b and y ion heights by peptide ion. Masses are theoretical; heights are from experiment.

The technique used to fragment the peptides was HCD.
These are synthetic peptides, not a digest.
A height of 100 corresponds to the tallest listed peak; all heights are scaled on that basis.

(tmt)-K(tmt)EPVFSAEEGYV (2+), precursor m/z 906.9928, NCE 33
118.09	1	y1
281.15	10	y2
338.17	1	y3
467.21	1	y4
573.85	35	b6++
587.43	11	b1
609.37	38	b7++
673.89	79	b8++
716.47	20	b2
738.41	68	b9++
766.92	100	b10++
813.52	2	b3
848.45	18	b11++
912.59	10	b4
1059.66	8	b5
1146.69	5	b6
1217.73	5	b7
1346.77	5	b8
1475.81	2	b9
1532.84	4	b10

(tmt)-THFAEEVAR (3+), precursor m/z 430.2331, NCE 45
175.12	58	y1
234.64	12	b2++
246.16	15	y2
308.18	6	b3++
331.22	91	b1
343.69	3	b4++
345.22	27	y3
468.28	100	b2
474.27	24	y4
603.31	17	y5
615.35	2	b3
674.35	22	y6

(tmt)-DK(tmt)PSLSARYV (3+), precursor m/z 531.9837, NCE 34
118.09	14	y1
281.15	33	y2
345.20	100	b1
351.73	94	b2++
400.26	8	b3++
437.25	3	y3
443.77	42	b4++
446.75	3	y8++
500.32	50	b5++
508.29	6	y4
543.83	59	b6++
579.35	33	b7++
595.32	11	y5
625.38	70	y9++
702.46	2	b2
708.40	5	y6
795.44	6	y7
892.49	30	y8

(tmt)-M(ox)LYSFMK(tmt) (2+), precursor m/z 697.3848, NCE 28
376.28	88	y1
377.21	82	b1
490.29	33	b2
507.32	43	y2
653.35	45	b3
654.38	44	y3
740.39	33	b4
741.42	100	y4
887.45	17	b5
904.48	48	y5
1017.56	62	y6

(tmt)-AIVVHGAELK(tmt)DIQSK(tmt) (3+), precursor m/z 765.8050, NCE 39
301.21	75	b1
375.25	5	b5++
376.28	63	y1
403.76	13	b6++
414.29	81	b2
439.28	5	b7++
463.31	30	y2
503.80	8	b8++
513.36	100	b3
560.34	5	b9++
588.87	6	y6++
591.37	21	y3
612.43	67	b4
645.41	13	y7++
704.45	29	y4
709.93	3	y8++
745.45	3	y9++
749.49	13	b5
773.96	29	y10++
796.48	25	b11++
806.51	8	b6
819.48	22	y5
842.49	27	y11++
853.02	5	b12++
877.55	5	b7
892.03	17	y12++
941.56	14	y13++
1006.59	5	b8
1289.82	5	y7
1546.92	5	y10

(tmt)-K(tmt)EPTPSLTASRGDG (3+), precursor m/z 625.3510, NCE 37
191.07	5	y2
248.09	2	y3
294.22	21	b1++
358.74	100	b2++
404.19	2	y4
407.27	28	b3++
457.79	74	b4++
480.74	7	y10++
491.22	7	y5
506.32	2	b5++
549.83	39	b6++
562.26	13	y6
587.43	12	b1
606.37	31	b7++
656.90	27	b8++
663.31	31	y7
692.42	11	b9++
716.47	12	b2
735.93	8	b10++
776.39	15	y8
863.42	23	y9
914.57	7	b4
960.47	64	y10
1061.52	4	y11
1158.57	29	y12
1287.62	4	y13

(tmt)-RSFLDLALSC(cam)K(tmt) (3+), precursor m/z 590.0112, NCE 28
237.16	2	b2++
268.66	7	y2++
310.69	1	b3++
312.17	12	y3++
367.23	2	b4++
368.71	8	y4++
376.28	19	y1
404.23	1	y5++
424.75	100	b5++
481.29	23	b6++
516.81	65	b7++
536.31	29	y2
573.35	54	b8++
616.86	15	b9++
623.34	63	y3
696.88	2	b10++
736.42	16	y4
807.46	12	y5
848.48	4	b5
920.54	11	y6
961.57	2	b6
1032.60	7	b7
1145.69	1	b8